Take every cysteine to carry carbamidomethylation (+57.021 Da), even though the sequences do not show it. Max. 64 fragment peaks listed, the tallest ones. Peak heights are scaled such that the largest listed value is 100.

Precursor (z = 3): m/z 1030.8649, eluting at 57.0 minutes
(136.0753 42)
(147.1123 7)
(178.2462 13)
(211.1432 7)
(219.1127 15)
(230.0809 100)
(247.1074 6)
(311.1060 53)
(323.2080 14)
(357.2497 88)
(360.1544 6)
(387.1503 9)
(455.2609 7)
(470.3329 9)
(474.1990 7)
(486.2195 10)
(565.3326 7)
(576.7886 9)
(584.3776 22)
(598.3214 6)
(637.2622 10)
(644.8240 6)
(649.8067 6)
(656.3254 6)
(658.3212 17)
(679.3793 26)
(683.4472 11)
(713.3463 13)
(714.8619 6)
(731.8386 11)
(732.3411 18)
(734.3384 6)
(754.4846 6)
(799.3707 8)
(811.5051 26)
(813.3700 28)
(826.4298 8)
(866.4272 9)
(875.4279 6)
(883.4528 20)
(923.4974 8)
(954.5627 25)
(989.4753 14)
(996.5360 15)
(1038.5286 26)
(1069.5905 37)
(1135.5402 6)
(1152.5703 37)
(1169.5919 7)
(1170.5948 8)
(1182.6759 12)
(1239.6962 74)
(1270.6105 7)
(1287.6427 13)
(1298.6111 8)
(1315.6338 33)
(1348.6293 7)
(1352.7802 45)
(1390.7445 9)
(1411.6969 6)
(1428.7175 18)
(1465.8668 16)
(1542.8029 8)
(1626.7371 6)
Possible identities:
* YM[Oxidation]PPKLENPFDNYIIGLDE[Methyl]GAVNIPLK [45%]
* YM[Oxidation]PPKLENPFDNYILGLDE[Methyl]GAVNIPLK [45%]
These differ only by I and L, which have the same mass.
Assigned peaks (top candidate):
136.0753: imm Y
147.1123: y1
211.1432: IP internal
247.1074: b2-CH4SO
311.1060: b2
323.2080: PPK internal
357.2497: y3
360.1544: PFD internal
387.1503: DE[Methyl]GA internal
470.3329: y4
474.1990: NPFD internal
565.3326: PPKLE internal
584.3776: y5
637.2622: PFDNY internal
679.3793: PPKLEN internal
683.4472: y6
731.8386: b12++
732.3411: b12++ isotope
754.4846: y7
811.5051: y8
813.3700: b13++
875.4279: b7
954.5627: y9
989.4753: b8
1069.5905: y10
1182.6759: y11
1239.6962: y12
1348.6293: b11
1352.7802: y13
1390.7445: y25++
1465.8668: y14

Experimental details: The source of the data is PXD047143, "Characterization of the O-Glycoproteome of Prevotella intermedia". Source organism: Prevotella intermedia ATCC 25611 = DSM 20706. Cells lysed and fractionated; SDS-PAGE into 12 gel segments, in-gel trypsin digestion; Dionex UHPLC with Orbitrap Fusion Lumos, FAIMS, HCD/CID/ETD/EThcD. The proteins had been digested by trypsin. Instrument used: Orbitrap Fusion Lumos.